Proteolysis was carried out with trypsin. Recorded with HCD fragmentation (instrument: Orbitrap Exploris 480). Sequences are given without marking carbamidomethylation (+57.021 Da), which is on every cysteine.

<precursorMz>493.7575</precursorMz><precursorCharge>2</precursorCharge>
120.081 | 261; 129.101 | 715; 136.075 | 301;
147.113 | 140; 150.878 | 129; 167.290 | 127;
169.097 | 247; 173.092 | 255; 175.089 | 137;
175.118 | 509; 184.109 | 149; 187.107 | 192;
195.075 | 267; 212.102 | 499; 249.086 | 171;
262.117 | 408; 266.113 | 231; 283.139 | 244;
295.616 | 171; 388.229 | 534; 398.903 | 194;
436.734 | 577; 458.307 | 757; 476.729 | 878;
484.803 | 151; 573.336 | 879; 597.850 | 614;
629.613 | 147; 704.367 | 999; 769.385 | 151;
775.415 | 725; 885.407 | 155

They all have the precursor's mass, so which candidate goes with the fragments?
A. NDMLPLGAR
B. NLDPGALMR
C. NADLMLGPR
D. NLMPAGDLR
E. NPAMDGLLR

Answer: E, NPAMDGLLR.

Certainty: 0.99
Labelled peaks:
175.12,y1
458.31,y4
573.34,y5
704.37,y6
775.42,y7
436.73,y8^2+
212.10,b2
283.14,b3
195.08,b2-NH3
266.11,b3-NH3
184.11,a2
169.10,internal-PA